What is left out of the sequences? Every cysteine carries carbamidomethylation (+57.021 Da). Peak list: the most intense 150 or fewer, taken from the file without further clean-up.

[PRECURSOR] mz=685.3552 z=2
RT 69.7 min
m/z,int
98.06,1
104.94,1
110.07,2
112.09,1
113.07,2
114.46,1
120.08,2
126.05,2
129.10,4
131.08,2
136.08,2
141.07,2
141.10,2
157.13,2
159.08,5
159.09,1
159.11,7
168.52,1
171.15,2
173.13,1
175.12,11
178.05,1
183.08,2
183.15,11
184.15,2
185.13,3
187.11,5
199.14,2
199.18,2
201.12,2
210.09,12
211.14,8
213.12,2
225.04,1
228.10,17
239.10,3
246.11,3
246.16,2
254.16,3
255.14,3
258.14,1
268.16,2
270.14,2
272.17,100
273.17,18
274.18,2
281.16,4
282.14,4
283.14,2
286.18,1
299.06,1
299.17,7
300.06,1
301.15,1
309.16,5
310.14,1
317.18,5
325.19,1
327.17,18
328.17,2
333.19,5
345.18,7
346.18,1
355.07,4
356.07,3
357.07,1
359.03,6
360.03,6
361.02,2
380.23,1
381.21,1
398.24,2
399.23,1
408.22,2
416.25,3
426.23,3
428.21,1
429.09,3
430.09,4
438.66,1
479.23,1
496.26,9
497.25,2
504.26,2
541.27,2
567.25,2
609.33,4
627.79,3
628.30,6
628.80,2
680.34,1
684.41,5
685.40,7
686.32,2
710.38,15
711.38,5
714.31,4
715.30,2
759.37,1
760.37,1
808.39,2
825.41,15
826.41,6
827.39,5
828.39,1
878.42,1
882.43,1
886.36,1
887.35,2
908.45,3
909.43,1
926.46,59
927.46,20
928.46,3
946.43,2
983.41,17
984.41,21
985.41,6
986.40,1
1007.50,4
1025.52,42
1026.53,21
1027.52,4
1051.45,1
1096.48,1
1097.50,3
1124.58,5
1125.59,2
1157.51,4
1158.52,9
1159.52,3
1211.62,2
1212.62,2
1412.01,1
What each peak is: y1 175.12 | y2 246.16 | y3 333.19 | y4 496.26 | y5 609.33 | y6 710.38 | y7 825.41 | y8 926.46 | y9 1025.52 | y10 1124.58 | y11 1211.62 | b2 159.08 | b3 246.11 | b4 345.18 | y4-NH3 479.23 | y7-NH3 808.39 | y8-H2O 908.45 | y8-NH3 909.43 | y9-H2O 1007.50 | y9-H2O++ 504.26 | b2-H2O 141.07 | b3-H2O 228.10 | b4-H2O 327.17 | b5-H2O 426.23 | a2 131.08 | a4 317.18 | int(SV-CO) 159.11 | int(VV-CO) 171.15 | int(VT-CO) 173.13 | int(SV) 187.11 | int(VV) 199.14 | int(VT) 201.12 | int(SVV-H2O) 268.16 | int(SVV) 286.18 | imm. R-NH3 112.09 | imm. Y 136.08 | b4-H2O isotope 328.17 | b4 isotope 346.18 | y6 isotope 711.38 | y7 isotope 826.41 | y8 isotope 927.46 | y8 2nd isotope 928.46 | y9 isotope 1026.53 | y9 2nd isotope 1027.52 | y10 isotope 1125.59 | y11 isotope 1212.62
Candidate: GTSVVTDTIYSAR - 99%
Formula: C58H96N16O22
Mass error: +5.4 ppm
Cleavages seen: 11 of 12
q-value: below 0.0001
Organism: Bacillus atrophaeus

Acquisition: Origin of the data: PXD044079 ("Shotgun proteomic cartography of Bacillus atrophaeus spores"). organism=Bacillus atrophaeus ATCC 9372. The sample: strain: ATCC 9372; material: spores; extract: SDS-PAGE single band, trypsin digest. Proteins were cut into peptides with trypsin. Instrument of acquisition: Q Exactive HF.